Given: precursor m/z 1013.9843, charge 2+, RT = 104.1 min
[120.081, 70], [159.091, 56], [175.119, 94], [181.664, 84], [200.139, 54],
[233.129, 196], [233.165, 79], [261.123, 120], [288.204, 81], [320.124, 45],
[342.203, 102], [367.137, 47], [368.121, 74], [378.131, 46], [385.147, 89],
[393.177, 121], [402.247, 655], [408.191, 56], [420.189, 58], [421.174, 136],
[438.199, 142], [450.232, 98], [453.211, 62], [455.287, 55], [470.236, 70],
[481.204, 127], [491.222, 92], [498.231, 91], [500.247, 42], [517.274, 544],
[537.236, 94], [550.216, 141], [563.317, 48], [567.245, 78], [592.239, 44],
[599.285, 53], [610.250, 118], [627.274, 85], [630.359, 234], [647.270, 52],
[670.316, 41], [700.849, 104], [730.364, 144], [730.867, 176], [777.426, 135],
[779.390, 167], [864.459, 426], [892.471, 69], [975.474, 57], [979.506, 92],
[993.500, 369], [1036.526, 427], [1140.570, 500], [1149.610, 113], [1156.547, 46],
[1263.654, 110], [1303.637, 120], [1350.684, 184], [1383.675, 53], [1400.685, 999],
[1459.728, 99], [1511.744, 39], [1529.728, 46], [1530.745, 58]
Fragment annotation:
* 120.081 = immonium F
* 159.091 = immonium W
* 175.119 = y1
* 233.165 = a2
* 450.232 = y4
* 563.317 = y5
* 779.390 = y7
* 892.471 = y8
* 979.506 = y9
* 1036.526 = y10
* 1149.610 = y11
* 1263.654 = y12
* 1350.684 = y13
Peptide call: LFDDWSNLGSISELSTSR (confidence 90%)
Mods: none | Formula: C88H135N23O32 | Explained intensity: 18% | From protein: Putative phthiocerol dimycocerosate transporter LppX (lppX, P9WK65) | Residues: 122-139 | Protein's organism: Mycobacterium tuberculosis

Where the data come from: Sampled organism(s): Mycobacterium tuberculosis H37Rv. The protein sample was treated with trypsin for digestion. The instrument in this experiment was Orbitrap Eclipse.